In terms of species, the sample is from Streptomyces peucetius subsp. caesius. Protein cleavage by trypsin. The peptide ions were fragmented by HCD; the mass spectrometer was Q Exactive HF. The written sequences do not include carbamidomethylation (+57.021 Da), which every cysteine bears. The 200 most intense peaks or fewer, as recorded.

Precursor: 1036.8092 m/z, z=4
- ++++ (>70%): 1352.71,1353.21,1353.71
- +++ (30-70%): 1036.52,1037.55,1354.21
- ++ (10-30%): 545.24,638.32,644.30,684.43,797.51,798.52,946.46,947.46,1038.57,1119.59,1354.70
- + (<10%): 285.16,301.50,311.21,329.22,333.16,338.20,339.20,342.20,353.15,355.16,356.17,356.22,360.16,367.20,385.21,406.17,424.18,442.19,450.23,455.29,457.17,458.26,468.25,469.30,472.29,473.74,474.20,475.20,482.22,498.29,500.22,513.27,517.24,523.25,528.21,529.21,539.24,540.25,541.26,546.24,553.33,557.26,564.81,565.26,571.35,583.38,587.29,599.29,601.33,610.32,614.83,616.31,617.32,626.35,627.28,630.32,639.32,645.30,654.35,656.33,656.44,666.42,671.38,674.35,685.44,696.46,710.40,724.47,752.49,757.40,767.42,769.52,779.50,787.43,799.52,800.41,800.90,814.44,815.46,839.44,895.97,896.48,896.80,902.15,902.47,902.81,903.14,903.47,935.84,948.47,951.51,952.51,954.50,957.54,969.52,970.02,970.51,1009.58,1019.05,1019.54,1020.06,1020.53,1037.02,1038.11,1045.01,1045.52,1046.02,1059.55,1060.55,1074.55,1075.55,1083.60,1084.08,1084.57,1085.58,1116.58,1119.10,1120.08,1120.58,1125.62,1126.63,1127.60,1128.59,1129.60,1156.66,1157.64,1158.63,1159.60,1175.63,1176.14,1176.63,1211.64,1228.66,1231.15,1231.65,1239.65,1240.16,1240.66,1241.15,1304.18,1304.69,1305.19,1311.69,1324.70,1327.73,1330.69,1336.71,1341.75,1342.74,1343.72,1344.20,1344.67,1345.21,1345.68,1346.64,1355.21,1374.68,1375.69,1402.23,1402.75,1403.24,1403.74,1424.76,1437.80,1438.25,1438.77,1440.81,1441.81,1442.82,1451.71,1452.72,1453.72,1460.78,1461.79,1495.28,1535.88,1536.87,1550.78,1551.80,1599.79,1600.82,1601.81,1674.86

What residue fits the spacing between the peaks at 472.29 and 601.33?
Observed difference: 129.04. Matching residue: glutamate (E). Residue mass: 129.04.

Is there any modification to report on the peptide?
None.

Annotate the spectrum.
472.29  y4
601.33  y5 +E
814.44  y7 +NV
951.51  y8 +H
1460.78  y13
895.97  y16^2 +SSR
969.52  y17^2 +F
1019.05  y18^2 +V
1119.10  y20^2 +AE
1175.63  y21^2 +L
1239.65  y22^2 +Q
1304.18  y23^2 +E
1352.71  y24^2 +P
902.15  y24^3
1402.23  y25^2 +V
1116.58  y30^3
329.22  b3 +TKV
458.26  b4 +E
571.35  b5 +L
684.43  b6 +L
797.51  b7 +I
1009.58  b9 +PD
1156.66  b10 +F
1341.75  b12 +NA
671.38  b12^2
1440.81  b13 +V
1074.55  y19-H2O^2
1231.15  y22-NH3^2
1343.72  y24-H2O^2
1344.20  y24-NH3^2
311.21  b3-H2O
553.33  b5-H2O
666.42  b6-H2O
779.50  b7-H2O
1324.70  b12-NH3
656.44  a6
769.52  a7
285.16  int NAV
333.16  int FNA
342.20  int VEL
355.16  int PEQ
356.22  int ELL
360.16  int PDF
455.29  int VELL
468.25  int PEQL
469.30  int ELLI
474.20  int PDFN
545.24  int PDFNA
644.30  int PDFNAV
475.20  int PDFN 13C
546.24  int PDFNA 13C
645.30  int PDFNAV 13C
685.44  b6 13C
798.52  b7 13C
799.52  b7 13C2
896.48  y16^2 13C
952.51  y8 13C
970.02  y17^2 13C
970.51  y17^2 13C2
1019.54  y18^2 13C
1176.14  y21^2 13C
1176.63  y21^2 13C2
1231.65  y22-NH3^2 13C
1240.16  y22^2 13C
1240.66  y22^2 13C2
1304.69  y23^2 13C
1305.19  y23^2 13C2
1342.74  b12 13C
1353.21  y24^2 13C
1353.71  y24^2 13C2
1354.21  y24^2 13C3
1441.81  b13 13C
1442.82  b13 13C2
1461.79  y13 13C

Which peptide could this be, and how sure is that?
TKVELLIPDFNAVPEQLAEVFSSRPEVLAHNVETVPR (confidence 99%)